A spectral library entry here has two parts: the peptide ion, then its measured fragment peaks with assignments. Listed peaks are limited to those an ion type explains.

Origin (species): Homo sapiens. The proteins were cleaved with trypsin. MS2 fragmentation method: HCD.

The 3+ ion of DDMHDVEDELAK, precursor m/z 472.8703
102.055 995 Imm-E
104.053 406 Imm-M
110.072 872 Imm-H
129.102 961 y1-H2O
130.087 787 y1-NH3
147.113 999 y1
200.139 173 y2-H2O
201.123 731 y2-NH3
218.150 689 y2
331.233 385 y3
384.134 528 internal-DMH
460.274 204 y4
528.249 232 y9²⁺
575.303 748 y5
593.773 519 y10²⁺
651.282 544 y11²⁺
704.348 377 y6
803.415 170 y7
918.430 510 y8
Confidence: 0.99